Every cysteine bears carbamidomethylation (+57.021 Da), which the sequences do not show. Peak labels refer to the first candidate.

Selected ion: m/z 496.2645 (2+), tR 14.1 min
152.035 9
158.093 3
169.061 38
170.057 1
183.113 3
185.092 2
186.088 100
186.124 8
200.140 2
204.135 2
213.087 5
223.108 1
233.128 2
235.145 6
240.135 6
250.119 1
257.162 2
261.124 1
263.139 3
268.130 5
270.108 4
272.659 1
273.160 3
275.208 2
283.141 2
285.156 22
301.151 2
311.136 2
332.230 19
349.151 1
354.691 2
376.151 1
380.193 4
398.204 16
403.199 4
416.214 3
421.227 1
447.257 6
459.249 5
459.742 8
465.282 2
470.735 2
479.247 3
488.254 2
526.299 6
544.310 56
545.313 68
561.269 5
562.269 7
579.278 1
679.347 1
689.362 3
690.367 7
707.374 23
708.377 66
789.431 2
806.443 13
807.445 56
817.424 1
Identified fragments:
a(2): 158.093
b(2)-17: 169.061
internal PD-28: 185.092
b(2): 186.088
internal GK: 186.124
internal PD: 213.087
internal YP-28: 233.128
internal VY-28: 235.145
a(3): 257.162
internal YP: 261.124
internal VY: 263.139
b(3)-17: 268.130
internal PDG: 270.108
y(5)^2+: 272.659
y(2): 275.208
b(3): 285.156
internal DGK: 301.151
y(3): 332.230
internal YPD: 376.151
internal PDGK: 398.204
y(4): 447.257
internal QVYP: 488.254
y(5)-18: 526.299
y(5): 544.310
y(6)-18: 689.362
y(6): 707.374
y(7): 806.443
Candidates, best first:
  GQVYPDGKK	99%
Cleavages seen: 6 of 8; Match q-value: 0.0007; Source protein: Cytochrome f (petA, P23577); Residues the ladder does not order: G1-Q2

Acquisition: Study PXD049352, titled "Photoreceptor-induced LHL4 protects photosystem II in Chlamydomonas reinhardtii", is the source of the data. Taxon: Chlamydomonas reinhardtii. The study examines how the LHC-like protein LHL4, induced by UV-B and blue light photoreceptor signalling in Chlamydomonas reinhardtii, protects photosystem II under light stress. Crosslinking mass spectrometry was applied to LHL4-containing blue native gel bands from thylakoids to map its interaction with monomeric photosystem II core complexes. Mildly lysed cells crosslinked with DMTMM, thylakoids purified and separated by BN-PAGE; LHL4 bands excised, re-crosslinked, in-gel digested; 180 min LC gradient, Orbitrap Exploris 480, stepped HCD, charge 3-8. The protease used was trypsin. What were the spectra measured on? Orbitrap Exploris 480.